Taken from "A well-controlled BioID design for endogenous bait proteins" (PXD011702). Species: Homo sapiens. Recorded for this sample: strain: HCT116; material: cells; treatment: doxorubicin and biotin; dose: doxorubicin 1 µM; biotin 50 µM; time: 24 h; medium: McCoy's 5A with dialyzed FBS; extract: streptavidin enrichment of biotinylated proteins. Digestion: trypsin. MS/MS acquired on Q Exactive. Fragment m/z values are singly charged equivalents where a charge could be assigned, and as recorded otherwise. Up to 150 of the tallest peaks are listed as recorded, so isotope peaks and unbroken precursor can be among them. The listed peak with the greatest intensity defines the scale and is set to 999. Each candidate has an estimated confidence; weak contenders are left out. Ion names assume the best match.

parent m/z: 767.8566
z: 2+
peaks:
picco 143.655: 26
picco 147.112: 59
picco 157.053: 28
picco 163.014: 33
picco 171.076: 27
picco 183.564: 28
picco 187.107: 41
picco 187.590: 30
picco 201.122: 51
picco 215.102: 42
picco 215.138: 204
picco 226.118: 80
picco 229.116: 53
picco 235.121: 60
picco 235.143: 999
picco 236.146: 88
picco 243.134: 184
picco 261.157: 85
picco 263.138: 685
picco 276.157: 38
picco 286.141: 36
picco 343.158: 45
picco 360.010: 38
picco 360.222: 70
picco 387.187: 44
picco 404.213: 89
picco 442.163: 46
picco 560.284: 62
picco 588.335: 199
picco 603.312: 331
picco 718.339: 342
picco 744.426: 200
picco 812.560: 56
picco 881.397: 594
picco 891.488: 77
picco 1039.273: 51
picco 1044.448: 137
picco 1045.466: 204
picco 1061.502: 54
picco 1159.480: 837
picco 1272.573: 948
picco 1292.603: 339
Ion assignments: 147.112 y1+; 261.157 y2+; 360.222 y3+; 603.312 y6+; 718.339 y7+; 881.397 y8+; 1044.448 y9+; 1159.480 y10+; 1272.573 y11+; 263.138 b2+; 235.143 a2+; 201.122 int(ID-CO); 229.116 int(ID); 343.158 int(EVN); 236.146 a2+ isotope
Suggested sequence: YVIDYYDGGEVNK
Match confidence: firm, 99%
Also possible: nothing close
Formula: C70H99N15O24 | Calculated mass: 1533.6987 Da | Share of listed intensity explained: 70% | Backbone bonds with an ion: 9 of 12 | Measured neutral mass: 1533.699 Da | Order taken from the database: Y1-V2, G8-E10